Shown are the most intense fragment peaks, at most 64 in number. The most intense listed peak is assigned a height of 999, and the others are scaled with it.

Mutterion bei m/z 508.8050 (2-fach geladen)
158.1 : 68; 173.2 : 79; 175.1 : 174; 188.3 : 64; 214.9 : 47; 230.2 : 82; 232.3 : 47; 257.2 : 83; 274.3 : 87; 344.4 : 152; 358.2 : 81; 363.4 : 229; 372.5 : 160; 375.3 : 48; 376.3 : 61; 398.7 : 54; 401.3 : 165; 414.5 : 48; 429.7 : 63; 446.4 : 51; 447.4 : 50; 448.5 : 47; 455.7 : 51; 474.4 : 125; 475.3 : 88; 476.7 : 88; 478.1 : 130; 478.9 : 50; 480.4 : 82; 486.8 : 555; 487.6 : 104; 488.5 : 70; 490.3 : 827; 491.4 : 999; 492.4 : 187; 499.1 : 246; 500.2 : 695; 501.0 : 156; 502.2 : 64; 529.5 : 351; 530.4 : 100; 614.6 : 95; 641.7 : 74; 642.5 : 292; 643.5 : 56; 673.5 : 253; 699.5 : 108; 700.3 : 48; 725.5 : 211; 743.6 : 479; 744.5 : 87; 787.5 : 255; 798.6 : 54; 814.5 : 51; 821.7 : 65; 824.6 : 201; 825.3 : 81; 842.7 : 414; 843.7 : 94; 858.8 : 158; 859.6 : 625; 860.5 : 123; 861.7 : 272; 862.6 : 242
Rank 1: (tmt)-NGQITVR, 99%
Modifications: a TMT 6/10/11-plex tag on the N-terminus | Chemical formula: C40[13C]4H78N13[15N]O13 | Monoisotopic mass: 1015.5977 Da | Cleavages seen: 6 of 6 | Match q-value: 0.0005 | Protein match: Phycobilisome rod-core linker polypeptide (Synpcc7942_2030, Q31LK9) | Location: 72-78 | Taxon: Synechococcus elongatus
What each peak is: 274.3 = y2, 375.3 = y3, 673.5 = y6, 344.4 = b1, 401.3 = b2, 529.5 = b3, 642.5 = b4, 743.6 = b5, 842.7 = b6, 725.5 = b5-H2O, 824.6 = b6-H2O, 500.2 = parent-H2O++, 530.4 = b3 M+1, 643.5 = b4 M+1, 744.5 = b5 M+1, 843.7 = b6 M+1

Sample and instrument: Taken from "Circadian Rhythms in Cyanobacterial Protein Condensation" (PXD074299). Sample from Synechococcus elongatus PCC 7942 = FACHB-805. Sample details: strain: PCC 7942; time: dusk; extract: insoluble pellet fraction. The digesting enzyme was trypsin. MS2 spectra: CID, acquired on Orbitrap Fusion Lumos. Fragment masses are of low resolution, good to about 0.5 m/z.